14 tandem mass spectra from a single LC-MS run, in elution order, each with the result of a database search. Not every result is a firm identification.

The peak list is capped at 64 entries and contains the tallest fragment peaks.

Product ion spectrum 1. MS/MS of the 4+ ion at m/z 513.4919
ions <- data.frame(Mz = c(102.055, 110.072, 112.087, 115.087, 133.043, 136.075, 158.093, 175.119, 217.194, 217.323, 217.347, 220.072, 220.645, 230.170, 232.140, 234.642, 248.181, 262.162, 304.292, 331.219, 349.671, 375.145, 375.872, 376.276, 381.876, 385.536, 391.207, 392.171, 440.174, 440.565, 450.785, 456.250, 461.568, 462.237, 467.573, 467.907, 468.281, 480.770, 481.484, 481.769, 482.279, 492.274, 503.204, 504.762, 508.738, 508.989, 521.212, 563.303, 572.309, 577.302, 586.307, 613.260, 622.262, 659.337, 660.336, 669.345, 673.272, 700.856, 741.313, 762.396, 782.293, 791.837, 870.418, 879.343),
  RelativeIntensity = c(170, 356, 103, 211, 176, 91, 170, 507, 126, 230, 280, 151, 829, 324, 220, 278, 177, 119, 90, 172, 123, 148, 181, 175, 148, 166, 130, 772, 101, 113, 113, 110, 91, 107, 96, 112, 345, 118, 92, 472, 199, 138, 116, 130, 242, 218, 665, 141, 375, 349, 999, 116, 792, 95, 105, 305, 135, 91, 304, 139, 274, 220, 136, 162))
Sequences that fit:
* [TMT6plex]-THTGERPYPC[Carbamidomethyl]TEC[Carbamidomethyl]GR selected as M+1 (confident)
Explained peaks: 586.307 b8++, 622.262 y5+, 392.171 y3+, 521.212 y4+, 175.119 y1+, 110.072 imm H, 577.302 b8-H2O++, 468.281 b2+, 230.170 tag ion, 741.313 y12++, 234.642 b2++, 782.293 y6+, 508.738 parent-H2O++++, 232.140 y2+, 791.837 y13++, 508.989 parent-NH3++++, 133.043 imm C(cam), 331.219 b1+, 102.055 imm E, 158.093 y1-NH3+, 879.343 y7+, 375.145 y3-NH3+, 391.207 b8+++, 503.204 y4-H2O+, 456.250 b6++, 112.087 imm R-NH3, 440.174 y7++, 136.075 imm Y

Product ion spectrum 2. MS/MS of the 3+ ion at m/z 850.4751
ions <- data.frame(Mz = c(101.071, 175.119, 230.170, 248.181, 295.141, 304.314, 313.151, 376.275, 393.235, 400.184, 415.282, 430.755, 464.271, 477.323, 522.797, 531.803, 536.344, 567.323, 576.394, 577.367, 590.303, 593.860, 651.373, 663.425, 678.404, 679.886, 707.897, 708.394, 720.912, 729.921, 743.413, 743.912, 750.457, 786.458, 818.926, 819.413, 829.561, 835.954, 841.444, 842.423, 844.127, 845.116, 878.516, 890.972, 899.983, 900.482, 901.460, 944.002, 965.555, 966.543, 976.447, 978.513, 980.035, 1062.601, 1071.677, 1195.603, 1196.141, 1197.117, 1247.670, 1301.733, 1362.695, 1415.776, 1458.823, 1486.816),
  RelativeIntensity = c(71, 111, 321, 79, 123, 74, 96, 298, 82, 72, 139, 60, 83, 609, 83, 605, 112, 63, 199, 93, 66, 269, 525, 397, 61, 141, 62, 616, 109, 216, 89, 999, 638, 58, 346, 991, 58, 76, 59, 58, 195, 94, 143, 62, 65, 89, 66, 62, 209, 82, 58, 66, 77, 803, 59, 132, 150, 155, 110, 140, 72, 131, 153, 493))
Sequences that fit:
* [TMT6plex]-K[TMT6plex]LELEDN[Deamidated]GGAPSQSSVTK[TMT6plex] selected as M+1 (fairly confident)
Explained peaks: 743.912 b10++, 1062.601 y8+, 750.457 y5+, 708.394 b9++, 477.323 y2+, 531.803 y8++, 651.373 b7++, 1486.816 b10+, 663.425 y4+, 230.170 tag ion, 376.275 y1+, 593.860 b6++, 965.555 y7+, 576.394 y3+, 1458.823 a10+, 878.516 y6+, 679.886 b8++, 1301.733 b7+, 415.282 b3++, 1415.776 b9+, 295.141 int(PSQ-H2O), 536.344 b5++, 1247.670 y11+, 313.151 int(PSQ), 900.482 b13++ 13C, 522.797 y8-H2O++, 835.954 b12++, 400.184 int(PSQS), 101.071 imm Q, 899.983 b13++, 567.323 y9++, 890.972 b13-H2O++, 430.755 y6-H2O++, 1071.677 b5+, 829.561 b3+

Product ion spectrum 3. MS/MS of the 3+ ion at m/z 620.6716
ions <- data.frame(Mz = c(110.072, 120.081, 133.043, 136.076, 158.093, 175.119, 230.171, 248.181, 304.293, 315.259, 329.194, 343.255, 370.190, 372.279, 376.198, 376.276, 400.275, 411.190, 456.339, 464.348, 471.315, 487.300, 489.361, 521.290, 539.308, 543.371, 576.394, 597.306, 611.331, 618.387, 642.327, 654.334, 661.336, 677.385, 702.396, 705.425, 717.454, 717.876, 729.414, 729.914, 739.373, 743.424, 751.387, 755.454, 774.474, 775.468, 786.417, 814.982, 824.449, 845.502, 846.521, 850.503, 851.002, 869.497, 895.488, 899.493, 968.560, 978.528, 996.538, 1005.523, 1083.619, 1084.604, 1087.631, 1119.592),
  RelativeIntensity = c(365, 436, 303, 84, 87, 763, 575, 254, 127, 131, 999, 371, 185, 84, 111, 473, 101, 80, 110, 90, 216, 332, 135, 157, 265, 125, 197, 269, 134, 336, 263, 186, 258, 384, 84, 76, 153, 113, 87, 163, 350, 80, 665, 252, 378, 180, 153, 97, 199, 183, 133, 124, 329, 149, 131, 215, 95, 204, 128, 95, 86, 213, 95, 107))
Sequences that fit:
* [TMT6plex]-QYVGFATLPN[Deamidated]QVHR (confident)
Explained peaks: 175.119 y1+, 751.387 y6+, 230.171 tag ion, 120.081 imm F, 677.385 b4+, 110.072 imm H, 539.308 y4+, 978.528 b7-H2O+, 824.449 b5+, 654.334 y5+, 521.290 b2+, 895.488 b6+, 996.538 b7+, 376.198 y6++, 158.093 y1-NH3+, 136.076 imm Y

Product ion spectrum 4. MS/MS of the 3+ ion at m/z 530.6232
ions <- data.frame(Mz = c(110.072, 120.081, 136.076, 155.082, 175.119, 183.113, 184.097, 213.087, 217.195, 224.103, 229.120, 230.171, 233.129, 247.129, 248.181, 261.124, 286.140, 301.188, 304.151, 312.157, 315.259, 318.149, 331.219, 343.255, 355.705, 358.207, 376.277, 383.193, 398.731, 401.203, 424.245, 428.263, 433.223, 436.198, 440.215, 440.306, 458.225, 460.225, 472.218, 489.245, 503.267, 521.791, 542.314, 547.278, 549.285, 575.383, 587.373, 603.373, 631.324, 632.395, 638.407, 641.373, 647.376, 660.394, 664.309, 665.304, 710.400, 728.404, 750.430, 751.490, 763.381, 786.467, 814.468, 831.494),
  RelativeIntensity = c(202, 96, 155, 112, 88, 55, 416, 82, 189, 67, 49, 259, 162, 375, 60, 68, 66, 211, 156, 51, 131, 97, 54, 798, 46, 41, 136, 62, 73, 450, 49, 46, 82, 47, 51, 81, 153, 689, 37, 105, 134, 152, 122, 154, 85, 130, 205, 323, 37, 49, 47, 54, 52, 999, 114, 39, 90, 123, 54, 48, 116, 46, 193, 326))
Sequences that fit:
* [TMT6plex]-TPNVSVVDLTC[Carbamidomethyl]R (fairly confident)
Explained peaks: 230.171 tag ion, 728.404 b5+, 542.314 b3+, 763.381 y6+, 664.309 y5+, 710.400 b5-H2O+, 175.119 y1+, 549.285 y4+, 641.373 b4+, 331.219 b1+, 436.198 y3+, 428.263 b2+

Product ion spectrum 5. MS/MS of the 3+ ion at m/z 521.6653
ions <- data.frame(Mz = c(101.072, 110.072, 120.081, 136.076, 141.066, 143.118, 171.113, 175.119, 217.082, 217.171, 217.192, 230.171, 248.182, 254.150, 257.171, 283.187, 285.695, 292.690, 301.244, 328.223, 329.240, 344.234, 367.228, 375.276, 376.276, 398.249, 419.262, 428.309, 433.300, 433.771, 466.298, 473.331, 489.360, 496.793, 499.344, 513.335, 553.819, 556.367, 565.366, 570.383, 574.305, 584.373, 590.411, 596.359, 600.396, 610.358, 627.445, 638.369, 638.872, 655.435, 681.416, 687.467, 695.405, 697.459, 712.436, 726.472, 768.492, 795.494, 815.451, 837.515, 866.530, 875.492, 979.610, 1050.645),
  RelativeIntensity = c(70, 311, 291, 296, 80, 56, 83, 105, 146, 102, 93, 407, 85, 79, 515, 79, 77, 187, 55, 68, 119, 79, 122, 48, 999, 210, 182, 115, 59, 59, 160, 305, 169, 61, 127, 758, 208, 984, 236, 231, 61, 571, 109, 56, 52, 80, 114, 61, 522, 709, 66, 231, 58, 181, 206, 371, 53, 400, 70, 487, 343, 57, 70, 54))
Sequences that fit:
* [TMT6plex]-VVAGVAS[Dehydrated]ALAHK[TMT6plex] (fairly confident)
Explained peaks: 376.276 y1+, 556.367 b4+, 513.335 y2+, 655.435 b5+, 584.373 y3+, 257.171 y2++, 837.515 y6+, 230.171 tag ion, 795.494 b7+, 726.472 b6+, 866.530 b8+, 110.072 imm H, 292.690 y3++, 419.262 y6++, 697.459 y4+, 499.344 b3+, 329.240 b1+, 428.309 b2+, 171.113 int(VA), 141.066 int(AS[Dehydrated]), 254.150 int(S[Dehydrated]AL), 979.610 b9+, 143.118 int(VA-CO), 301.244 a1+, 1050.645 b10+, 768.492 y5+

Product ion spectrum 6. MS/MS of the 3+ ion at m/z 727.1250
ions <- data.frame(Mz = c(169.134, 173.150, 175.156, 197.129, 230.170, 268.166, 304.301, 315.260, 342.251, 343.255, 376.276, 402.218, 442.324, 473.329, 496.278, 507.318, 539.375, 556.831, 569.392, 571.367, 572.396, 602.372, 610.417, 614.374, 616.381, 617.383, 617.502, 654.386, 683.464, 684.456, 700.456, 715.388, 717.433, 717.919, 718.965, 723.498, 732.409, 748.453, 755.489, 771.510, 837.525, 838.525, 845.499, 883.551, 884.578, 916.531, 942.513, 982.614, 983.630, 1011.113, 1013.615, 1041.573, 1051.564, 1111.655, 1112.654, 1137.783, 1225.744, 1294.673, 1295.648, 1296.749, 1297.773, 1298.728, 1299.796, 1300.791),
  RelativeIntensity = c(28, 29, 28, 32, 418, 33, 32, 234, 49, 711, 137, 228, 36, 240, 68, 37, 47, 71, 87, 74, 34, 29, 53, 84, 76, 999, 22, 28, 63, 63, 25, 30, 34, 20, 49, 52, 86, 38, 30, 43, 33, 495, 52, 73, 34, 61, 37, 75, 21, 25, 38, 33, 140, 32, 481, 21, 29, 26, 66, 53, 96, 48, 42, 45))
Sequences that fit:
* [TMT6plex]-EENLLNVPK[TMT6plex]PLPK[TMT6plex] selected as M+1 (tentative)
Explained peaks: 230.170 tag ion, 473.329 y2+, 376.276 y1+, 569.392 y6++, 683.464 y4+, 610.417 y7-NH3++, 748.453 b9++, 942.513 b6+, 1041.573 b7+, 837.525 y11-NH3++, 715.388 b4+, 1137.783 y6+

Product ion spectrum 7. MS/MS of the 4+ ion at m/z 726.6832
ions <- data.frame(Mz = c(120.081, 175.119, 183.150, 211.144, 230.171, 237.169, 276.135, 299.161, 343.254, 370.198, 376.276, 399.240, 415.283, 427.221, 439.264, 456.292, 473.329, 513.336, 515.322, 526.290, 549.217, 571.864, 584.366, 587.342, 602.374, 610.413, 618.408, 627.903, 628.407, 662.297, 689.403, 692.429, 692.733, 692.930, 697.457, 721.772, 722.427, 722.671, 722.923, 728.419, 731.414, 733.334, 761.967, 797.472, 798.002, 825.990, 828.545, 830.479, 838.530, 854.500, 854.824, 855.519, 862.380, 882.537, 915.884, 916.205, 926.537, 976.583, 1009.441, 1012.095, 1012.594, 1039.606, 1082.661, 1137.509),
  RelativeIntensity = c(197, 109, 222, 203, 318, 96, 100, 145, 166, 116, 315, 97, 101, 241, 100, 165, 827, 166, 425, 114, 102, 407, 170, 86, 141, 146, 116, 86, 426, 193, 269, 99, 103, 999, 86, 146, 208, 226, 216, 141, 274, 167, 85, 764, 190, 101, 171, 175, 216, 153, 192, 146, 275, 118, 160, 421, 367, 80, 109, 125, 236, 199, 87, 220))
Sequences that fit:
* [TMT6plex]-IGPILDNSTLQSEVK[TMT6plex]PILEK[TMT6plex] plus a sodium ion in place of a proton (+21.982 Da), site not determined (fairly confident)
Explained peaks: 230.171 tag ion, 376.276 y1+, 689.403 y14+++, 838.530 b6+, 722.427 parent-NH3++++, 1039.606 b8+, 828.545 y5+, 343.254 b1+, 854.500 y19+++, 610.413 b4+, 882.537 y11++, 618.408 y3+, 825.990 y10++, 761.967 y9++, 976.583 y13++

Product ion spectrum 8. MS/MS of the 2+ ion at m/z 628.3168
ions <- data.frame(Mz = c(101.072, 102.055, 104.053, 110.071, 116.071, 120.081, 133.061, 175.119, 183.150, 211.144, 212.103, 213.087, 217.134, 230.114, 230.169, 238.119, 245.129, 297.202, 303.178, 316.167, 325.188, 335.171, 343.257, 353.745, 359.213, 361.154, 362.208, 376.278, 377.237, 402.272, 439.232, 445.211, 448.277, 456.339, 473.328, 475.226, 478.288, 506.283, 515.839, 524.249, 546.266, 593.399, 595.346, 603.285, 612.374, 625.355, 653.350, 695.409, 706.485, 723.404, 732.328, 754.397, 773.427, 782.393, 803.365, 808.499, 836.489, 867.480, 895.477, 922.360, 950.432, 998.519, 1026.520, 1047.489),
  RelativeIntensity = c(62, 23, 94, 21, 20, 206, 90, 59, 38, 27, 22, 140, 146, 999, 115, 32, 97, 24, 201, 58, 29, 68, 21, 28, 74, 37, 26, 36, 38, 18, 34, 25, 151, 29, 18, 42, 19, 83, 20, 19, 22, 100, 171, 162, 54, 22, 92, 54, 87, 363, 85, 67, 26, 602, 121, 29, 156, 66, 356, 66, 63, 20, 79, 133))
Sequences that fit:
* [TMT6plex]-EFFEIMPN (confident)
Explained peaks: 230.114 y2+, 782.393 b4+, 895.477 b5+, 120.081 imm F, 603.285 y5+, 213.087 y2-NH3+, 230.169 tag ion, 104.053 imm M, 653.350 b3+, 133.061 y1+, 506.283 b2+, 1026.520 b6+, 359.213 b1+, 754.397 a4+, 867.480 a5+, 361.154 y3+, 102.055 imm E, 625.355 a3+, 212.103 y2-H2O+, 998.519 a6+, 478.288 a2+

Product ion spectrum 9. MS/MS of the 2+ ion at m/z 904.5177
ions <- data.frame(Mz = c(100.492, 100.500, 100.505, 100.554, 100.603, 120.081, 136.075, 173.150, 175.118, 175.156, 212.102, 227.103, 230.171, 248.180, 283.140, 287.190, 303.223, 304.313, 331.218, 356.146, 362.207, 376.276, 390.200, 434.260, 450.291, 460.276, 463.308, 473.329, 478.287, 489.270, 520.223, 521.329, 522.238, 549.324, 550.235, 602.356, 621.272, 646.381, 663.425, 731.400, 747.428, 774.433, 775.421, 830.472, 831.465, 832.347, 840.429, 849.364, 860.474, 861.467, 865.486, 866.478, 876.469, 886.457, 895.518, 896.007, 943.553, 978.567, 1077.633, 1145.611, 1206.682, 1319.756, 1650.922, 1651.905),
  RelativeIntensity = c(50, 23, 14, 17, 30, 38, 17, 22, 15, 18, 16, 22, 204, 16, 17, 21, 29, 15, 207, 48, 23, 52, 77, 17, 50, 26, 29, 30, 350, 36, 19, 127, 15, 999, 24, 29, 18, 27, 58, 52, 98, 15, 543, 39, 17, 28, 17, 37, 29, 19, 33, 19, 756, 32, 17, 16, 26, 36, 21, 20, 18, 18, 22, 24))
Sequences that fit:
* [TMT6plex]-C[Carbamidomethyl]VLEVISDSLSK[TMT6plex] (fairly confident)
Explained peaks: 230.171 tag ion, 390.200 b1+, 663.425 y4+, 376.276 y1+, 731.400 b4+, 830.472 b5+, 489.270 b2+, 978.567 y7+, 865.486 y6+, 463.308 y2+, 602.356 b3+, 943.553 b6+, 362.207 a1+, 1077.633 y8+, 1145.611 b8+, 1319.756 y10+, 1206.682 y9+, 895.518 parent-H2O++, 896.007 parent-NH3++

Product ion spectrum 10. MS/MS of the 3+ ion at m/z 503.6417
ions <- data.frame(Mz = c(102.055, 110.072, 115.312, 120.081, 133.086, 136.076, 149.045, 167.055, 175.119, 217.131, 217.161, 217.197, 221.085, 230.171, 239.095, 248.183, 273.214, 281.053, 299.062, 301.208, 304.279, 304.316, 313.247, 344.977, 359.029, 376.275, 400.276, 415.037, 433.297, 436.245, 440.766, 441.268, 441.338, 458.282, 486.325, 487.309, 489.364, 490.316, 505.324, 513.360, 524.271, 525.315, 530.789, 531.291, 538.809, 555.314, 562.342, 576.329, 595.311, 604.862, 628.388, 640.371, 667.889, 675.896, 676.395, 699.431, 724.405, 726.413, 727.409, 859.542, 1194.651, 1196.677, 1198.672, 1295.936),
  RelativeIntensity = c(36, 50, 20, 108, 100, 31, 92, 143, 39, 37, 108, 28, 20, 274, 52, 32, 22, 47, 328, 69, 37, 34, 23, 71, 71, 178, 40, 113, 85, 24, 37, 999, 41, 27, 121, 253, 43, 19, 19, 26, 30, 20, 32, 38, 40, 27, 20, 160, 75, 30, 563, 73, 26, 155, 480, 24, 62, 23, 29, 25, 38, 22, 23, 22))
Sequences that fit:
* [TMT6plex]-AVLDALLEGK[TMT6plex], carrying a sodium ion in place of a proton (+21.982 Da) at an undetermined site (fairly confident)
Explained peaks: 441.268 y6++, 628.388 b4+, 230.171 tag ion, 376.275 y1+, 433.297 y2+, 301.208 b1+, 400.276 b2+, 604.862 y9++, 513.360 b3+, 699.431 b5+, 273.214 a1+

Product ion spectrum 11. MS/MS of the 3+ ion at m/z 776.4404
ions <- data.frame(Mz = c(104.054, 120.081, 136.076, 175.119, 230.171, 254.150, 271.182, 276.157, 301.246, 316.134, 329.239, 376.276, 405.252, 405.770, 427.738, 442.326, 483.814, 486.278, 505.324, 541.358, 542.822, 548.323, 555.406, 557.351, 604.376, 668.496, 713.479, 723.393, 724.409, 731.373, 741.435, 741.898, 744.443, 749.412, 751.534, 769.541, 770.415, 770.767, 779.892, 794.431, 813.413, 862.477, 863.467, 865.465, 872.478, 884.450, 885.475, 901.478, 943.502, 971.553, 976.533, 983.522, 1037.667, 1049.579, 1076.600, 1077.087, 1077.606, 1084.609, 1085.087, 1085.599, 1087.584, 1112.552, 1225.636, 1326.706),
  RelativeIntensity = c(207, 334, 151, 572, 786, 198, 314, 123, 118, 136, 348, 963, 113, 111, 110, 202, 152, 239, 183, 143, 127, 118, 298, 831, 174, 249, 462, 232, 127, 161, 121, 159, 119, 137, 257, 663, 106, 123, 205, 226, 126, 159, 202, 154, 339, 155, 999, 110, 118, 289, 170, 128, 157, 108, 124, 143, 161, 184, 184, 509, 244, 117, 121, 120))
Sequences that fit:
* [TMT6plex]-VLDPSMVILEVAC[Carbamidomethyl]EPIRR selected as M+1 (fairly confident)
Explained peaks: 885.475 y15++, 557.351 b3+, 230.171 tag ion, 175.119 y1+, 329.239 b1+, 872.478 b6+, 271.182 y4++, 971.553 b7+, 104.054 imm M, 442.326 b2+, 884.450 y7-NH3+, 541.358 y4+, 316.134 int(PSM), 983.522 y8-NH3+, 813.413 y6-NH3+, 1076.600 b17++, 1225.636 y10-NH3+, 741.435 b5+, 301.246 a1+, 1112.552 y9-NH3+, 901.478 y7+

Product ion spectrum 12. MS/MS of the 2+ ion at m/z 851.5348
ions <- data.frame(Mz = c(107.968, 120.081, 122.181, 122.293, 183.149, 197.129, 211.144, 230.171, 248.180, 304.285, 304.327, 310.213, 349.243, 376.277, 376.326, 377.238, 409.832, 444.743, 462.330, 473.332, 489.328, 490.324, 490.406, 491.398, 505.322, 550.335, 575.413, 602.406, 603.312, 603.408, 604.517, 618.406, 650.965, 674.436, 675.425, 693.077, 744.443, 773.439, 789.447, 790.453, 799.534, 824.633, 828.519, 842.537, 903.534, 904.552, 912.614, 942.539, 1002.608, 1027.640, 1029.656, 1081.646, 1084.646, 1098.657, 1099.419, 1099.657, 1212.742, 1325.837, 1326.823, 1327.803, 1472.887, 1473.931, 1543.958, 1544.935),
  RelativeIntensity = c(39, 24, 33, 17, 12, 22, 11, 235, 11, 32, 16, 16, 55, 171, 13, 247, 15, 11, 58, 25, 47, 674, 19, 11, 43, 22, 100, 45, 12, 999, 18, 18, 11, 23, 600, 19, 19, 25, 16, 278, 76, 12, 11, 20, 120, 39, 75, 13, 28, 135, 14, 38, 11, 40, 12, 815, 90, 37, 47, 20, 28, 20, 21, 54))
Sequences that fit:
* [TMT6plex]-FLIPVLN[Deamidated]GLEK[TMT6plex] (confident)
Explained peaks: 603.408 b3+, 1099.657 y8+, 490.324 b2+, 675.425 y4+, 790.453 y5+, 377.238 b1+, 230.171 tag ion, 376.277 y1+, 1027.640 b7+, 903.534 y6+, 575.413 a3+, 1212.742 y9+, 799.534 b5+, 912.614 b6+, 462.330 a2+, 349.243 a1+, 505.322 y2+, 1081.646 y8-H2O+, 1325.837 y10+, 1002.608 y7+, 120.081 imm F, 550.335 y8++, 197.129 int(PV), 842.537 parent-H2O++, 618.406 y3+, 310.213 int(IPV), 183.149 int(IP-CO), 211.144 int(IP)

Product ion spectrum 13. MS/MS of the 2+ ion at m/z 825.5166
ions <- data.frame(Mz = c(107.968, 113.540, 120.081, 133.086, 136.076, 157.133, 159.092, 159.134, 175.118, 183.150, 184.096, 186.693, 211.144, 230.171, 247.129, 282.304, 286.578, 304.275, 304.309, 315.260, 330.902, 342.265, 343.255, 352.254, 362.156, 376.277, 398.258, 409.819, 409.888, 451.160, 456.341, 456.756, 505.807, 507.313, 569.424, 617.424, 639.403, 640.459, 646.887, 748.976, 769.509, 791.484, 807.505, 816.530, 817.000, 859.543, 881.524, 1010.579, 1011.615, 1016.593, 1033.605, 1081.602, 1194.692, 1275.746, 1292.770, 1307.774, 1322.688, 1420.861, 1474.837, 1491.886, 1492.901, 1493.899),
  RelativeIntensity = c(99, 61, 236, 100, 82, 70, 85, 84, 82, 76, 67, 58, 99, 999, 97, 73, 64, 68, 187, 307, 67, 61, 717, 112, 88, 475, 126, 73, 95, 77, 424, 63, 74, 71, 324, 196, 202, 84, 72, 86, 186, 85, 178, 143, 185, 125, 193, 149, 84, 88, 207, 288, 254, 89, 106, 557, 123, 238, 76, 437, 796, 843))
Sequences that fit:
* [TMT6plex]-ILLAELEQLK[TMT6plex] with a sodium ion in place of a proton (+21.982 Da) (unlocalised) (fairly confident)
Explained peaks: 230.171 tag ion, 343.255 b1+, 1307.774 y9+, 376.277 y1+, 456.341 b2+, 569.424 b3+, 315.260 a1+, 1081.602 y7+, 1194.692 y8+, 1033.605 b7+, 617.424 y3+, 881.524 y5+, 769.509 b5+, 817.000 parent-NH3++, 1010.579 y6+, 640.459 b4+

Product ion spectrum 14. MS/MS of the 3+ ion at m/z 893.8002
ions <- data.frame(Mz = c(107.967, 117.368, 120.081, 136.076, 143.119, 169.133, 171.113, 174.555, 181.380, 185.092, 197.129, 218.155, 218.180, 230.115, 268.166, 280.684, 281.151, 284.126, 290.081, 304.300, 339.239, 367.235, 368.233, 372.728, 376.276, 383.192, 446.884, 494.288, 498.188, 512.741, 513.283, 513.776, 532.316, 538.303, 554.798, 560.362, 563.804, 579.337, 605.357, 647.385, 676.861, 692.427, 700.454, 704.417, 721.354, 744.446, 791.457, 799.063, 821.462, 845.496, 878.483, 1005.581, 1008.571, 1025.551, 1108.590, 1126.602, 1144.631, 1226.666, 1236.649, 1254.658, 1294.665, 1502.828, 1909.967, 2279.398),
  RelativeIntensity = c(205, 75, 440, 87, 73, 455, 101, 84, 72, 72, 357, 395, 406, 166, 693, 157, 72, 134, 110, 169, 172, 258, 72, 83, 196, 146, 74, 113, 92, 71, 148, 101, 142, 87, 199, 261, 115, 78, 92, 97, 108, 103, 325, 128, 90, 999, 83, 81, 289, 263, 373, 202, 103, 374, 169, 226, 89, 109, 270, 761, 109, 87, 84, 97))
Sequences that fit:
* [TMT6plex]-FIDVSTLC[Carbamidomethyl]EM[Oxidation]LDYTPSPSK[TMT6plex] selected as M+2 (fairly confident)
Explained peaks: 744.446 y5+, 120.081 imm F, 1236.649 y9+, 845.496 y6+, 560.362 y3+, 1005.581 b7+, 376.276 y1+, 280.684 y3++, 383.192 int(TPSP), 704.417 b4+, 1294.665 b9+, 1008.571 y7+, 647.385 y4+, 605.357 b3+, 136.076 imm Y, 372.728 y5++, 791.457 b5+

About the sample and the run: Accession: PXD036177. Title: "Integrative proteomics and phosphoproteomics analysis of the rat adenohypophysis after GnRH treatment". Biological source: Rattus norvegicus. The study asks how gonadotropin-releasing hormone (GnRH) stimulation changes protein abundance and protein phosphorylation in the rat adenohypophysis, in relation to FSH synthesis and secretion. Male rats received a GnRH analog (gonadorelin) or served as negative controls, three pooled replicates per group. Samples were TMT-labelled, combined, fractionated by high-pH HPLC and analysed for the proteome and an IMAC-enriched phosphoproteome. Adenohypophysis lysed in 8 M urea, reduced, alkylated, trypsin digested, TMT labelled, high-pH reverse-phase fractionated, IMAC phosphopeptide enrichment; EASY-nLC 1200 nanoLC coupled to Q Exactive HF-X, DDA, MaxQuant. Experimental condition: material: adenohypophysis; multiplexed conditions: negative control and GnRH (gonadorelin) treated. enzyme=trypsin. The method of fragmentation was HCD.